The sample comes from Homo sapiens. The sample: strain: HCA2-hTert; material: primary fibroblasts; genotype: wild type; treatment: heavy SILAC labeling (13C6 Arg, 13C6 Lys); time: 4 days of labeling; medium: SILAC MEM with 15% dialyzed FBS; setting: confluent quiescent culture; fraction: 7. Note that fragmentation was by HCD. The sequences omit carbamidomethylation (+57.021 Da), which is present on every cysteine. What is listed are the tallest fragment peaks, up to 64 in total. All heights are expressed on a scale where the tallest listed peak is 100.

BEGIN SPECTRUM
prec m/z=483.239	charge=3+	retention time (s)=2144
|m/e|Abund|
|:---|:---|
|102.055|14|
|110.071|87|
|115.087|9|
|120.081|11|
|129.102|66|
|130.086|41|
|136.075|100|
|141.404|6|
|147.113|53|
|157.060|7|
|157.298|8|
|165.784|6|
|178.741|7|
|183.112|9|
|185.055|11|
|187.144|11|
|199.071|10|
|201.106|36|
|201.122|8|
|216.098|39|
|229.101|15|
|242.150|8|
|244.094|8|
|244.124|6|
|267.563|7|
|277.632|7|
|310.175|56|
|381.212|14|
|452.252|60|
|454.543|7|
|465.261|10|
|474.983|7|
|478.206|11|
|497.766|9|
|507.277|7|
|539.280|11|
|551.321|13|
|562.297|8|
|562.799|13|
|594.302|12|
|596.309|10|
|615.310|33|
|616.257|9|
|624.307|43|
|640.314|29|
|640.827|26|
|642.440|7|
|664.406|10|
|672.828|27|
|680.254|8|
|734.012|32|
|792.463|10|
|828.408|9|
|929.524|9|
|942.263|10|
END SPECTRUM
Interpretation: NEQM(+15.99)HQLVAAYK - 0.99
Elemental formula: C62H98N18O20S
Matched intensity: 55%
Bond coverage: 9 of 11
Precursor neutral mass: 1446.695 Da
Stretches of unproven order: N1-E2, Q3-M4
Assignments:
y1: 147.113
y2: 310.175
y3: 381.212
y4: 452.252
y5: 551.321
y6: 664.406
y7: 792.463
y8: 929.524
y8++: 465.261
b2: 244.094
y1-H2O: 129.102
y1-NH3: 130.086
y10-NH3++: 594.302
a2: 216.098
int. QL: 242.150
immonium E: 102.055
immonium H: 110.071
immonium Y: 136.075